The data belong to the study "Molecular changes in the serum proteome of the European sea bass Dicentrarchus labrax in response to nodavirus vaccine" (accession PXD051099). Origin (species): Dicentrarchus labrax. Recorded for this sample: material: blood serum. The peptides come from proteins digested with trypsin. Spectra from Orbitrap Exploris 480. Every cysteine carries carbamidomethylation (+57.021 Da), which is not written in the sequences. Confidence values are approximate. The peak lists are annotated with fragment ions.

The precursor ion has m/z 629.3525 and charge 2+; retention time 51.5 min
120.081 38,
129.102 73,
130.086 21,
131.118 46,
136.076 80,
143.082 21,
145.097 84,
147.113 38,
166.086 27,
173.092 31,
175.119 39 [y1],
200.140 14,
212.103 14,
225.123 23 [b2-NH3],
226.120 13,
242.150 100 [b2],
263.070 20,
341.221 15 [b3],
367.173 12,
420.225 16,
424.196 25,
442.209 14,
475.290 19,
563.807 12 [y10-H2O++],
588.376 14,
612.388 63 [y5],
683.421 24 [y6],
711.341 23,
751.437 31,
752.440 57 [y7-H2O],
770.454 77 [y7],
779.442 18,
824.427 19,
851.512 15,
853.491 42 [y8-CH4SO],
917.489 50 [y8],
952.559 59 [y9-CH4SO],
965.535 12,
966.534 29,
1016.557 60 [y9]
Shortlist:
- LQVM[+15.9949]SAPNLLR - almost certain
Formula: C54H96N16O16S
Theoretical neutral mass: 1256.6911 Da
Mass error: -0.5 ppm
Share of listed intensity explained: 45%
Stretches of unproven order: L1-Q2, P7-L10